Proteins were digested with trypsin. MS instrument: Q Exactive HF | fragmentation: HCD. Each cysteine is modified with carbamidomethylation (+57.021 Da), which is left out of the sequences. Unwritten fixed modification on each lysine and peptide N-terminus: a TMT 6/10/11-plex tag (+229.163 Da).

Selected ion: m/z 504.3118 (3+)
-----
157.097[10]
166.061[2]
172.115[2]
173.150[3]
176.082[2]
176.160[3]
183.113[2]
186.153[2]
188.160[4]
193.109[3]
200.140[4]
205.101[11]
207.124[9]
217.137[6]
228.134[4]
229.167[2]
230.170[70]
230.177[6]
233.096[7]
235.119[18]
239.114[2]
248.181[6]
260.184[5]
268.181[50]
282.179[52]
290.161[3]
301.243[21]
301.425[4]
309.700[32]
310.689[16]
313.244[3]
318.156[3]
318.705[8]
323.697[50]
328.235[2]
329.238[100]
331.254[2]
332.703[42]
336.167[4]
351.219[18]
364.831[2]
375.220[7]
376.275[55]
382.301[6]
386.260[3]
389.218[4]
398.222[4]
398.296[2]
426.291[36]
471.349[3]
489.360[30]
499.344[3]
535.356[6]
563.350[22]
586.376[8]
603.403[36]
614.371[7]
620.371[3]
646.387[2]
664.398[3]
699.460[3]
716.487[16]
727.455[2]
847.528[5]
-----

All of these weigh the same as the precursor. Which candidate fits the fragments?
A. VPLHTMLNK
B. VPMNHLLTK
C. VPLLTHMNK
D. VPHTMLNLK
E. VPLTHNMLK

D - VPHTMLNLK.

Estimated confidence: 99%
Fragment annotation:
376.275 y1
489.360 y2
603.403 y3
716.487 y4
847.528 y5
329.238 b1
426.291 b2
563.350 b3
282.179 b3²⁺
664.398 b4
332.703 b4²⁺
398.222 b5²⁺
471.349 y2-H2O
586.376 y3-NH3
699.460 y4-NH3
646.387 b4-H2O
323.697 b4-H2O²⁺
389.218 b5-H2O²⁺
301.243 a1
398.296 a2
535.356 a3
200.140 LN-CO internal
205.101 TM-CO internal
207.124 PH-CO internal
228.134 LN internal
233.096 TM internal
235.119 PH internal
239.114 HT internal
318.156 PHT-H2O internal
336.167 PHT internal
230.170 cleaved tag